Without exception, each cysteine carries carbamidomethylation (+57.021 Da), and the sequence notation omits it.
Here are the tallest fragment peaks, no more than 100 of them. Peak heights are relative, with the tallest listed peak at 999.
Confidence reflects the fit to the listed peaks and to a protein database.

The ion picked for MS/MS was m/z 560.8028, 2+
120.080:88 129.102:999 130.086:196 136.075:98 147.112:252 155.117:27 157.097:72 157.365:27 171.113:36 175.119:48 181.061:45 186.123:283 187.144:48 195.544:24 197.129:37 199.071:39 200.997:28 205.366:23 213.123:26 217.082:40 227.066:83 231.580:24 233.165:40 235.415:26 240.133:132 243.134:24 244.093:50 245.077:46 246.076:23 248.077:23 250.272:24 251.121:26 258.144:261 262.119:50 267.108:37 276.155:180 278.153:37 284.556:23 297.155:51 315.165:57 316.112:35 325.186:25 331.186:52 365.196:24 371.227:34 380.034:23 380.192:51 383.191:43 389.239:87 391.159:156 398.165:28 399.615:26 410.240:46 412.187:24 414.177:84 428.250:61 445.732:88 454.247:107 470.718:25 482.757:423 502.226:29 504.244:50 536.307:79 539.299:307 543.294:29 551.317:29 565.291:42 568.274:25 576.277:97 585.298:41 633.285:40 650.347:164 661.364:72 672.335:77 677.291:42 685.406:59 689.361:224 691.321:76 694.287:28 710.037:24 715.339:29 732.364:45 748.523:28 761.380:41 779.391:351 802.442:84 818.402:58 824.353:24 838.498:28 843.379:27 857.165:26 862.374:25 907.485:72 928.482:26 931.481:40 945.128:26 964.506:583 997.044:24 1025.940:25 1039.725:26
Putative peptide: (carb)-IGKENFIEK
Est. probability: 99%
Mods: carbamylation on the N-terminus
Calculated mass: 1119.5924 Da
Bonds covered: 8 of 8
Species: Homo sapiens
Precursor neutral mass: 1119.591 Da
Assignments:
| m/z | ion |
|---|---|
| 120.080 | F immonium |
| 129.102 | a1 |
| 130.086 | y1-NH3 |
| 147.112 | y1 |
| 157.097 | b1 |
| 186.123 | a2 |
| 243.134 | internal IE |
| 244.093 | internal EN |
| 258.144 | y2-H2O |
| 262.119 | internal NF |
| 276.155 | y2 |
| 297.155 | internal GKE-H2O |
| 315.165 | internal GKE |
| 325.186 | b3-NH3 |
| 371.227 | y3-H2O |
| 389.239 | y3 |
| 391.159 | internal ENF |
| 445.732 | y7-NH3++ |
| 454.247 | y7++ |
| 482.757 | y8++ |
| 504.244 | internal ENFI |
| 536.307 | y4 |
| 568.274 | b5-NH3 |
| 585.298 | b5 |
| 650.347 | y5 |
| 715.339 | b6-NH3 |
| 732.364 | b6 |
| 761.380 | y6-H2O |
| 779.391 | y6 |
| 907.485 | y7 |
| 964.506 | y8 |

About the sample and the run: Species: Homo sapiens. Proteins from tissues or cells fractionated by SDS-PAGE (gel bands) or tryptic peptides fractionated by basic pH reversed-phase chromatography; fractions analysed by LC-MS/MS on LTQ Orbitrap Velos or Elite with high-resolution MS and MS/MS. Recorded for this sample: clinical group: histologically normal; time: fetal; material: testis; extract: basic reversed-phase peptide fractionation; method: basic reversed-phase fractionation, LTQ Orbitrap Elite; fraction: 26. Peptides were generated by digestion with trypsin. For these spectra the fragmentation method was HCD.